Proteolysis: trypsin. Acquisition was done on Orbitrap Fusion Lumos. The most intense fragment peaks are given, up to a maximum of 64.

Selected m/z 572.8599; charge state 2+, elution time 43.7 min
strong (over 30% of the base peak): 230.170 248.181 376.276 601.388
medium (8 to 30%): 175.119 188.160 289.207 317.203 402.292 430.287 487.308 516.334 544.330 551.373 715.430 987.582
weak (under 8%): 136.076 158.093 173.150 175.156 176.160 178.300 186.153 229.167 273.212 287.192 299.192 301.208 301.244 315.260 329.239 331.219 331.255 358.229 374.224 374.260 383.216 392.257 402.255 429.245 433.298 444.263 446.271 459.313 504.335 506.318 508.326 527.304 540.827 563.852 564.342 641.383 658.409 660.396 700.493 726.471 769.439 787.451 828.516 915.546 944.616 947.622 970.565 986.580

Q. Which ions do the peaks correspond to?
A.
| m/z | ion |
|---|---|
| 376.276 | y1+ |
| 504.335 | y3+ |
| 601.388 | y4+ |
| 658.409 | y5+ |
| 715.430 | y6+ |
| 329.239 | b1+ |
| 430.287 | b2+ |
| 487.308 | b3+ |
| 544.330 | b4+ |
| 641.383 | b5+ |
| 769.439 | b7+ |
| 301.244 | a1+ |
| 402.292 | a2+ |
| 459.313 | a3+ |
| 516.334 | a4+ |
| 563.852 | precursor-H2O++ |
| 564.342 | precursor-NH3++ |
| 230.170 | tag ion |

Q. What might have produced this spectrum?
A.
* [TMT6plex]-VTGGPGAK[TMT6plex] - secure

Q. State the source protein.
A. Olfactomedin-like protein 3 (Olfml3, Q8BK62), residues 113 to 120.

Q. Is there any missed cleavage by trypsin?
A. None present.